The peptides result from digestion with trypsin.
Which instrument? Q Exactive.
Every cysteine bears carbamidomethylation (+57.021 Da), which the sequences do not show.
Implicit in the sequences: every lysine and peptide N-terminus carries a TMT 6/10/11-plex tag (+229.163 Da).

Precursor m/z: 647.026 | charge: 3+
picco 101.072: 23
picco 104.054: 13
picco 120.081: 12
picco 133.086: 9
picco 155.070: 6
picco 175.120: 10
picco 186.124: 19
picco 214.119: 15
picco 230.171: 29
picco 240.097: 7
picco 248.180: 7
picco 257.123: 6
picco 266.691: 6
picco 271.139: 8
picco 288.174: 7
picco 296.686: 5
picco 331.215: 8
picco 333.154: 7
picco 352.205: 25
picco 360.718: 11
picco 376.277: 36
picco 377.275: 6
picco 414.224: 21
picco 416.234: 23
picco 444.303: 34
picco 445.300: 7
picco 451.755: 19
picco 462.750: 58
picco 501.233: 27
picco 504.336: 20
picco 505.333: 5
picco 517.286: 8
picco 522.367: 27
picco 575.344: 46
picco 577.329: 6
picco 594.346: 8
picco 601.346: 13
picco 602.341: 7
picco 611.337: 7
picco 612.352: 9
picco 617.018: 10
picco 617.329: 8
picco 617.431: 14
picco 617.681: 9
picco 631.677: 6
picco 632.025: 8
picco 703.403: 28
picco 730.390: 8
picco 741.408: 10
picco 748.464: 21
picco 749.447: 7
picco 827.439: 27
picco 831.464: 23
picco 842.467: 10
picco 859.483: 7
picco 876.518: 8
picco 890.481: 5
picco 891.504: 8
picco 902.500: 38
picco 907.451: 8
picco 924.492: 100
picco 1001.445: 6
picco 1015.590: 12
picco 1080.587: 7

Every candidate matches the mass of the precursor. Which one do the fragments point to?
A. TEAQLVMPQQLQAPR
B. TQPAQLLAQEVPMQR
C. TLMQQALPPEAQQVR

Choice C, TLMQQALPPEAQQVR. Matching the b and y ions to the spectrum gives 2 for A, 2 for B and 14 for C.

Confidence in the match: almost certain, 99%
Assigned peaks: y1 at 175.120 | y5 at 601.346 | y6 at 730.390 | y7 at 827.439 | y7++ at 414.224 | y8 at 924.492 | y8++ at 462.750 | b1 at 331.215 | b2 at 444.303 | b3 at 575.344 | b4 at 703.403 | b5 at 831.464 | b6 at 902.500 | b7 at 1015.590 | Imm-Q at 101.072 | Imm-M at 104.054 | cleaved tag at 230.171